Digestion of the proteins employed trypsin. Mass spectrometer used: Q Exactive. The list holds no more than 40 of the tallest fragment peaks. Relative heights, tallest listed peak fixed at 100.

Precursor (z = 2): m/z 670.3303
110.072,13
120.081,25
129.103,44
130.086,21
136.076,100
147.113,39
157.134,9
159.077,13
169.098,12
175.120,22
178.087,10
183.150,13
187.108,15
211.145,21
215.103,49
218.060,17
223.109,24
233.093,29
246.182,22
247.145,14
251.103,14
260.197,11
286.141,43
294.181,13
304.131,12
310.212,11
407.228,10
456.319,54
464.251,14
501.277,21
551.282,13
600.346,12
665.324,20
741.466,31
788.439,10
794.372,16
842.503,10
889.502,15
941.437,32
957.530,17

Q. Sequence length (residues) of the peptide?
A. 12 residues in total.

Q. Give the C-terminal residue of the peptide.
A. Lysine, i.e. K.

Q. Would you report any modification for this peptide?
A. None.

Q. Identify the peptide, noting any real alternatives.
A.
  VDALFENSGPYK (confidence 0.99)

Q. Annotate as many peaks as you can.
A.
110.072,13 [?]
120.081,25 [immonium F]
129.103,44 [y1-H2O+]
130.086,21 [y1-NH3+]
136.076,100 [immonium Y]
147.113,39 [y1+]
157.134,9 [?]
159.077,13 [?]
169.098,12 [?]
175.120,22 [?]
178.087,10 [?]
183.150,13 [?]
187.108,15 [a2+]
211.145,21 [?]
215.103,49 [b2+]
218.060,17 [?]
223.109,24 [?]
233.093,29 [?]
246.182,22 [?]
247.145,14 [?]
251.103,14 [?]
260.197,11 [?]
286.141,43 [b3+]
294.181,13 [?]
304.131,12 [?]
310.212,11 [?]
407.228,10 [y3+]
456.319,54 [?]
464.251,14 [y4+]
501.277,21 [?]
551.282,13 [y5+]
600.346,12 [?]
665.324,20 [y6+]
741.466,31 [?]
788.439,10 [?]
794.372,16 [y7+]
842.503,10 [?]
889.502,15 [?]
941.437,32 [y8+]
957.530,17 [?]

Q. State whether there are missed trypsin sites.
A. There are none.

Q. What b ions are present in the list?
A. b2 and b3.

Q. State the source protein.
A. rRNA biogenesis protein RRP5 (NCU06272, Q7SB69), residues 504 to 515.

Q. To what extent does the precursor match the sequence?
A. Against the calculated m/z of 670.3301, the error is +0.3 ppm.